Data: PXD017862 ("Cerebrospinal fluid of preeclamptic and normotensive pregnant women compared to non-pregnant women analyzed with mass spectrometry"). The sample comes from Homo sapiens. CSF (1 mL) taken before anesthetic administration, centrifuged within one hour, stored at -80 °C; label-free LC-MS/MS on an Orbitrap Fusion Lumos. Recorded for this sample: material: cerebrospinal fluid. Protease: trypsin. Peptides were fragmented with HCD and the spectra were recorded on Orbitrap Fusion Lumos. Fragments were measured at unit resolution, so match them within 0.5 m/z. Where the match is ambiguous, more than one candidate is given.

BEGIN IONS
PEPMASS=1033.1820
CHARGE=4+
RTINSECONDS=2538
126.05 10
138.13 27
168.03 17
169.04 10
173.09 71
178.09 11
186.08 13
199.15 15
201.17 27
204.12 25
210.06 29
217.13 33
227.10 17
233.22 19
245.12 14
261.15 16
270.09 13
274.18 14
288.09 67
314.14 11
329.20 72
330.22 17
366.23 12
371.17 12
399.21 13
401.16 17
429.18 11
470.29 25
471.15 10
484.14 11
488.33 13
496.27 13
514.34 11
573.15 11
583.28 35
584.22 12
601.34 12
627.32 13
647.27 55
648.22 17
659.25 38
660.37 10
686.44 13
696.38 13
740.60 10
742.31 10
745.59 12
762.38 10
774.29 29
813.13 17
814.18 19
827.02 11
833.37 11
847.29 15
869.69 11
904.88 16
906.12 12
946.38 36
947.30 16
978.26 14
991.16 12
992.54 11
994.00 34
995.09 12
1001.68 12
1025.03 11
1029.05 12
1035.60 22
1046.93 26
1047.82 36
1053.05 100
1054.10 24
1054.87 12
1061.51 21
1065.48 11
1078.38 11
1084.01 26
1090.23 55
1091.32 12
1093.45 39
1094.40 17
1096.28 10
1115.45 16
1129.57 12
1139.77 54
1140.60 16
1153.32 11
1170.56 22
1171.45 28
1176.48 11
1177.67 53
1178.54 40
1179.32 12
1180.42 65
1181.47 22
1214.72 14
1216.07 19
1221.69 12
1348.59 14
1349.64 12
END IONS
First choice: TVSEALLMEPTDDGNTTPRNHGVDDDGDDDGDDGGTDGPR via the M+1 peak
Reliability: 0.75
Also possible: TVSEALLMEPTDDGNTTPR[Deamidated]NHGVDDDGDDDGDDGGTDGPR, probability 0.05; other, probability 0.20
Neutral mass: 4128.699 Da (M+1 peak)
Labelled peaks, taking the likeliest candidate:
* 173.09 = a2
* 201.17 = b2
* 270.09 = b3-H2O
* 288.09 = b3
* 329.20 = y3
* 399.21 = b4-H2O
* 583.28 = b6-H2O
* 601.34 = b6
* 659.25 = y7
* 660.37 = y7 M+1
* 696.38 = b7-H2O
* 774.29 = y8
* 946.38 = y10
* 947.30 = y10 M+1
* 994.00 = y20++
* 1061.51 = y11
* 1176.48 = y12
* 1177.67 = y23++
* 1348.59 = y14
* 1349.64 = y14 M+1